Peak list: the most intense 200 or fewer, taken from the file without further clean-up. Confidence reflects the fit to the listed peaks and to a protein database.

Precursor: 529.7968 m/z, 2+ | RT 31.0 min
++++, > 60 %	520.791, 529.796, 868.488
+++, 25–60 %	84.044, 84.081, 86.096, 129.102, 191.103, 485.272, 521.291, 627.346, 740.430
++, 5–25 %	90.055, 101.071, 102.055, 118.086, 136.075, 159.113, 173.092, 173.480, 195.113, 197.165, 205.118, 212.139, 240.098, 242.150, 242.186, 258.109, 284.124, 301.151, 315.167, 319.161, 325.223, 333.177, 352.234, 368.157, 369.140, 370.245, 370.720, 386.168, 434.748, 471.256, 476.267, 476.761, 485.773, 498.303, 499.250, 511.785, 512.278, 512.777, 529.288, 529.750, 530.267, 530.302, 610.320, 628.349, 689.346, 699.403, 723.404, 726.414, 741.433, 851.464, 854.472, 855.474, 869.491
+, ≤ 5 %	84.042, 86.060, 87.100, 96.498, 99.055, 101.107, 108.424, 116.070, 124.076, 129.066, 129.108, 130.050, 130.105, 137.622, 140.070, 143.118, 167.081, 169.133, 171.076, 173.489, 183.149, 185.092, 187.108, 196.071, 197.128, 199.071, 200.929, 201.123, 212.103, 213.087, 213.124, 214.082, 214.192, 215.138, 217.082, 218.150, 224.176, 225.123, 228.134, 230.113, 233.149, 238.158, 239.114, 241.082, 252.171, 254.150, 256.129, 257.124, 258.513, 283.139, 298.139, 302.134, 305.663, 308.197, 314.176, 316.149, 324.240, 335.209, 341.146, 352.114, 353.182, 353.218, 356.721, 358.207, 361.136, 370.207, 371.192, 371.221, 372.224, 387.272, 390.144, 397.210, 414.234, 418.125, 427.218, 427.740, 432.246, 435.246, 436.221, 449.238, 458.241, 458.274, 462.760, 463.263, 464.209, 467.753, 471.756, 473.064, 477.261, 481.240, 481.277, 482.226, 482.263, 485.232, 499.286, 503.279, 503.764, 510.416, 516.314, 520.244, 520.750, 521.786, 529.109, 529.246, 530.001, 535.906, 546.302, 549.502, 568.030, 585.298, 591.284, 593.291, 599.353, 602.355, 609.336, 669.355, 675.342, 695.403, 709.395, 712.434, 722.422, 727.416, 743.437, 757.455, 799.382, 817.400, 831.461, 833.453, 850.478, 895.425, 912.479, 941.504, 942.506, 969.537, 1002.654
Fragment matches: 90.055 y1 +A, 191.103 y2 +T, 319.161 y3 +Q, 432.246 y4 +L, 689.346 y6 +QE, 817.400 y7 +Q, 242.186 b2 +KI, 370.245 b3 +Q, 498.303 b4 +Q, 627.346 b5 +E, 314.176 b5(2+), 740.430 b6 +L, 370.720 b6(2+), 868.488 b7 +Q, 434.748 b7(2+), 969.537 b8 +T, 485.272 b8(2+), 173.092 y2-H2O, 301.151 y3-H2O, 302.134 y3-NH3, 414.234 y4-H2O, 912.479 y8-H2O, 224.176 b2-H2O, 352.234 b3-H2O, 353.218 b3-NH3, 481.277 b4-NH3, 609.336 b5-H2O, 610.320 b5-NH3, 305.663 b5-NH3(2+), 722.422 b6-H2O, 723.404 b6-NH3, 850.478 b7-H2O, 851.464 b7-NH3, 476.267 b8-H2O(2+), 476.761 b8-NH3(2+), 101.107 a1, 214.192 a2, 599.353 a5, 712.434 a6, 520.791 precursor-H2O(2+), 529.796 precursor(2+), 212.103 internal QT-H2O, 230.113 internal QT, 240.098 internal QE-H2O, 242.150 internal IQ, 257.124 internal QQ, 258.109 internal QE, 353.182 internal QEL-H2O, 368.157 internal QQE-H2O, 370.207 internal IQQ, 371.192 internal QEL, 386.168 internal QQE, 499.250 internal IQQE, 84.044 Imm-E-H2O, 84.081 Imm-K-NH3, 86.096 Imm-L/I, 101.071 Imm-Q, 102.055 Imm-E, 87.100 Imm-L/I M+1, 371.221 b6(2+) M+1, 435.246 b7(2+) M+1, 477.261 b8-NH3(2+) M+1, 485.773 b8(2+) M+1, 521.291 precursor-H2O(2+) M+1, 530.302 precursor(2+) M+1, 628.349 b5 M+1, 741.433 b6 M+1, 869.491 b7 M+1
Suggested sequence: KIQQELQTA, secure, 99%
Modifications: none
Formula: C45H79N13O16
Mass error: +2.1 ppm
Bonds covered: 7 of 8
Organism: Homo sapiens
Precursor neutral mass: 1057.579 Da
Residues whose order the peaks leave open: K1-I2

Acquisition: The material is from Homo sapiens. There was no protease digestion in this experiment. Data were collected with HCD fragmentation on Orbitrap Fusion.